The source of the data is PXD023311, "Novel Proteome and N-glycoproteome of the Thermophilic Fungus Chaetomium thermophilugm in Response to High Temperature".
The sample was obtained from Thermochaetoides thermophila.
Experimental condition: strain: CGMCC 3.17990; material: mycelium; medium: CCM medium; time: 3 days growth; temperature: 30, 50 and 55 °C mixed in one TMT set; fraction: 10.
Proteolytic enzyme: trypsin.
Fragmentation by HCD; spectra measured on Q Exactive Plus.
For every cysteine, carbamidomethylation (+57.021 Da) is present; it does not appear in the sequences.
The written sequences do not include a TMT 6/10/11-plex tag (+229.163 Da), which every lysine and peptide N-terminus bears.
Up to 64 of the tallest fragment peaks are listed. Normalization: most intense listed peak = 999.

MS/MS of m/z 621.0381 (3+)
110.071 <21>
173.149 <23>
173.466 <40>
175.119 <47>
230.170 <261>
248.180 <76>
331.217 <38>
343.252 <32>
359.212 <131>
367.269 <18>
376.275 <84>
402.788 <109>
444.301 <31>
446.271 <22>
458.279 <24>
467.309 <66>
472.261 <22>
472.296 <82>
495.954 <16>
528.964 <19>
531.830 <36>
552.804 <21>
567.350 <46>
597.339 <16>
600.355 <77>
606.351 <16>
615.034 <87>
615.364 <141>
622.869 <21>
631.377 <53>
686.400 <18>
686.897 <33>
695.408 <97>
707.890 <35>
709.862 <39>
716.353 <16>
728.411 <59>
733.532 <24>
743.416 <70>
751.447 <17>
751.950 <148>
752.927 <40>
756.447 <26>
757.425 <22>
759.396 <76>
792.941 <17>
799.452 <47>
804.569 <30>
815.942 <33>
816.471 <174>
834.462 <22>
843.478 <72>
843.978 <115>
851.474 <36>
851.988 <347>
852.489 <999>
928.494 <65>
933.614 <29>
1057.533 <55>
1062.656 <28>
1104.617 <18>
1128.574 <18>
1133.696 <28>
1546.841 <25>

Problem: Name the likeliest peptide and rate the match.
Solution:
1. EIQQAEEAKK, probability 99%

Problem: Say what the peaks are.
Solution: 376.275 [y1 +K] | 733.532 [y2 +K] | 367.269 [y2(2+)] | 804.569 [y3 +A] | 402.788 [y3(2+)] | 933.614 [y4 +E] | 467.309 [y4(2+)] | 1062.656 [y5 +E] | 531.830 [y5(2+)] | 1133.696 [y6 +A] | 567.350 [y6(2+)] | 631.377 [y7(2+) +Q] | 695.408 [y8(2+) +Q] | 751.950 [y9(2+) +I] | 359.212 [b1 +E] | 472.296 [b2 +I] | 600.355 [b3 +Q] | 728.411 [b4 +Q] | 799.452 [b5 +A] | 928.494 [b6 +E] | 1057.533 [b7 +E] | 1128.574 [b8 +A] | 743.416 [b9(2+) +K] | 622.869 [y7-17(2+)] | 686.400 [y8-18(2+)] | 686.897 [y8-17(2+)] | 331.217 [a1] | 444.301 [a2] | 615.034 [prec-18(3+)] | 615.364 [prec-17(3+)] | 230.170 [tag ion]

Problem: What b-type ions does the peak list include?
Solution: b1, b2, b3, b4, b5, b6, b7, b8 and b9.

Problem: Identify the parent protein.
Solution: Maintenance of telomere capping protein 1 (CTHT_0074470, G0SI47, Chaetomium thermophilum), residues 158 to 167.

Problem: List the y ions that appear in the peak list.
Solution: y1, y2, y3, y4, y5, y6, y7, y8 and y9.

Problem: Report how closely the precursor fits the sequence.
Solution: The calculated value is m/z 621.0381, and the resulting error is 0.0 ppm.